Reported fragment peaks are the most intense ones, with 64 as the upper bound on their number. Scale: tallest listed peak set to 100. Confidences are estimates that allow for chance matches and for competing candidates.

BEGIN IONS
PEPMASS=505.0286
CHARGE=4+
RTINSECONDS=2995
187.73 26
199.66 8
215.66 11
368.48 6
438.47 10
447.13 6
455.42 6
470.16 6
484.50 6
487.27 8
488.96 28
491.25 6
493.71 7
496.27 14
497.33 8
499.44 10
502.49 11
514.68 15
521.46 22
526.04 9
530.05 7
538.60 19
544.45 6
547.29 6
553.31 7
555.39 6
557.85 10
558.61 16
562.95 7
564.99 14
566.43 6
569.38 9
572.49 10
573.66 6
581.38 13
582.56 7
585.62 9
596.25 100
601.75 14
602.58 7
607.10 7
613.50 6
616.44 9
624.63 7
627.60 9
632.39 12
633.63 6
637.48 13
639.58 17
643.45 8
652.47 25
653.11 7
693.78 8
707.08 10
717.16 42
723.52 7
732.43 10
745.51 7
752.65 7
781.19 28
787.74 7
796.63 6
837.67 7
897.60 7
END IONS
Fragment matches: 438.47 -> y7^2, 488.96 -> y8^2, 521.46 -> b9^2, 538.60 -> y9^2, 596.25 -> y10^2, 639.58 -> y16^3, 652.47 -> y11^2, 717.16 -> y12^2, 781.19 -> y13^2, 837.67 -> y14^2
Proposed sequence: TLEIKELDVTSQESIRR (confidence 0.99)
Formula: C85H149N25O31
Explained intensity: 38%
Bonds covered: 9 of 16
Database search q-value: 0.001
From protein: Retinol dehydrogenase 8-like (LOC110077992, A0A6J0TIA5)
Protein's organism: Pogona vitticeps
Order taken from the database: L2-E3, S11-R17

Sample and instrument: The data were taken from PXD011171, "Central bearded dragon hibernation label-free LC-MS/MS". Organism of origin: Pogona vitticeps. The proteins underwent trypsin digestion. Spectrometer: Orbitrap Fusion Lumos. The fragment scans are low resolution (about ±0.5 m/z).